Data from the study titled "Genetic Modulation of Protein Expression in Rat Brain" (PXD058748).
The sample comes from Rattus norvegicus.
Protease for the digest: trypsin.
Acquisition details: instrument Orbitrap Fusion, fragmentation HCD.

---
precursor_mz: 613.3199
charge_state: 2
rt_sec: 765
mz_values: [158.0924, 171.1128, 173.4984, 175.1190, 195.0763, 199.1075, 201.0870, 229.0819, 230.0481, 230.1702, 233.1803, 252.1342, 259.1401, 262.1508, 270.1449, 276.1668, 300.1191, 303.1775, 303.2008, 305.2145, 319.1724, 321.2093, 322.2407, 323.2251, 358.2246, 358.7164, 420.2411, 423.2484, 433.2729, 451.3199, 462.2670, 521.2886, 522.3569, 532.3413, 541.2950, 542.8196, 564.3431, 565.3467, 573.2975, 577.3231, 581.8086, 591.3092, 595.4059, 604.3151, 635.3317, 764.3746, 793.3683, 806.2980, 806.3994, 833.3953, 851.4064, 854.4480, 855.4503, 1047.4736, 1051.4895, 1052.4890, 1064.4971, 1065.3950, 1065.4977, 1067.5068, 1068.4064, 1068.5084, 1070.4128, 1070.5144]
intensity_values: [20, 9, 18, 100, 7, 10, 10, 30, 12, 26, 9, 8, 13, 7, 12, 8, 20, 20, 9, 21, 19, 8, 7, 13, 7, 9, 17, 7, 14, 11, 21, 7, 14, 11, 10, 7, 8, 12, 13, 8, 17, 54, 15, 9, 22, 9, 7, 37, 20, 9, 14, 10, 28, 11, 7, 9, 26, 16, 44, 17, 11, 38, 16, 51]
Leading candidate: [+304.2071]-QSDESVTR
Estimated confidence: very strong
Other possibilities: none
Formula: C43[13C]7H85N13[15N]2O20
Share of listed intensity explained: 31%
Bonds covered: 6 of 7
Protein's organism: Rattus norvegicus
Precursor neutral mass: 1224.625 Da
Order not shown by the fragments: S2-D3
Marked peaks: {"y(1)-NH3": 158.0924, "y(1)": 175.1190, "y(2)-NH3": 259.1401, "y(2)": 276.1668, "intact tag": 305.2145, "b(1)": 433.2729, "y(4)": 462.2670, "y(5)-H2O": 573.2975, "y(5)": 591.3092, "parent-H2O++": 604.3151, "b(3)": 635.3317, "b(4)": 764.3746, "y(7)": 793.3683, "b(5)-H2O": 833.3953, "b(5)": 851.4064}